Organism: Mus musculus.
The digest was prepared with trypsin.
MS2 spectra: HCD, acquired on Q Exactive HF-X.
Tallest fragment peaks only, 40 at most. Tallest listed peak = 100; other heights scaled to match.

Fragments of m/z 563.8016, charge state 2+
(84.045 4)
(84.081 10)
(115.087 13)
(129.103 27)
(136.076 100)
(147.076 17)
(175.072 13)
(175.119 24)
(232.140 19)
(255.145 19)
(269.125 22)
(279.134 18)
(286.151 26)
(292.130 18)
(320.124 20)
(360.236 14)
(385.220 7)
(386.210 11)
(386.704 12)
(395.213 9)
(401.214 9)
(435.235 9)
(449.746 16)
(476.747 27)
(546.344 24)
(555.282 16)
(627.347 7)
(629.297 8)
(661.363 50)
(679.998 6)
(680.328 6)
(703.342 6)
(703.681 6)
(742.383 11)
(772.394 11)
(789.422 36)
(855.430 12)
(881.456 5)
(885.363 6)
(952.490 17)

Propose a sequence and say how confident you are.
VERIENNPR [secure, 99%]

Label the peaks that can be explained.
84.045: imm. E-H2O, 175.119: y1, 255.145: y2-NH3, 385.220: b3, 386.210: y3, 449.746: y7(2+), 476.747: b8(2+), 555.282: p-NH3(2+), 627.347: b5, 629.297: y5, 742.383: y6, 855.430: b7, 881.456: y7-NH3, 952.490: b8

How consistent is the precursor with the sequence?
Since the calculated m/z is 563.8018, the error works out to -0.4 ppm.

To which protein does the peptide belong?
Nuclear receptor corepressor 2 (Ncor2, Q9WU42), residues 313 to 321.